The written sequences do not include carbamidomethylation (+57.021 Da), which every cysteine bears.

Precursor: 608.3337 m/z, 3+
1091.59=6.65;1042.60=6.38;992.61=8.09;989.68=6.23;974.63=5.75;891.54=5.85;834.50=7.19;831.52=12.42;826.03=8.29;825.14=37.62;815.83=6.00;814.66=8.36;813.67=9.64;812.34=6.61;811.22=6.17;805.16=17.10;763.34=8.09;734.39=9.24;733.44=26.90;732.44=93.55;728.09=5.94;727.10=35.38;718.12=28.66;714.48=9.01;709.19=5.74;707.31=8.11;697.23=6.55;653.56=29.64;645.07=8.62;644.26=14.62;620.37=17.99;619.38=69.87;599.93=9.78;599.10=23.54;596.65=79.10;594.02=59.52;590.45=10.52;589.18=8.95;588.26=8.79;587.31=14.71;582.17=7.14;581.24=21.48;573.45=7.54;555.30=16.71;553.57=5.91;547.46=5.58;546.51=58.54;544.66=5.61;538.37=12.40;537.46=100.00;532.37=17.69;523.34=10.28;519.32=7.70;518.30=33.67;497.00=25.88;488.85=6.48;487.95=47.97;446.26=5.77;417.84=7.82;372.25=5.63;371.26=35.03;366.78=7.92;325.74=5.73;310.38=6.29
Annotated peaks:
m/z 537.46: b11-H2O^2+
m/z 732.44: y6
m/z 619.38: y5
m/z 594.02: b12-H2O^2+
m/z 546.51: b11^2+
m/z 487.95: b10-H2O^2+
m/z 825.14: b16^2+
m/z 727.10: b14^2+
m/z 371.26: y3
m/z 518.30: y4
m/z 653.56: b13^2+
m/z 718.12: b14-H2O^2+
m/z 733.44: y6 isotope
m/z 497.00: b10^2+
m/z 620.37: y5 isotope
m/z 532.37: b5-NH3
m/z 805.16: y15-H2O^2+
m/z 587.31: y11^2+
m/z 831.52: y7
m/z 714.48: y6-H2O
m/z 763.34: b7
m/z 992.61: b10
m/z 366.78: y6^2+
m/z 417.84: b8^2+
m/z 519.32: y4 isotope
m/z 834.50: b8
m/z 1091.59: b11
m/z 1042.60: y10-H2O
m/z 310.38: y5^2+
m/z 989.68: y9
m/z 891.54: b9
m/z 446.26: b9^2+
m/z 974.63: b10-H2O
m/z 325.74: b6^2+
m/z 372.25: y3 isotope
Matches:
  PVSQHTIAGTVLTM[Oxidation]PVR - confident, 99%
Formula: C79H135N23O24S; Monoisotopic mass: 1821.9771 Da; Mass error: +1.2 ppm; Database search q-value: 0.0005; Residues whose order the peaks leave open: P1-T6, P15-V16

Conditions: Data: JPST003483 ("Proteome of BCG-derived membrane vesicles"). Organism(s): Mycobacterium tuberculosis variant bovis BCG. Conditions of this sample: strain: BCG; material: membrane vesicles; extract: SDS-PAGE in-gel tryptic digest. Protein cleavage by trypsin. The data come from LTQ Orbitrap Velos Pro. Fragment tolerance: 0.5 m/z.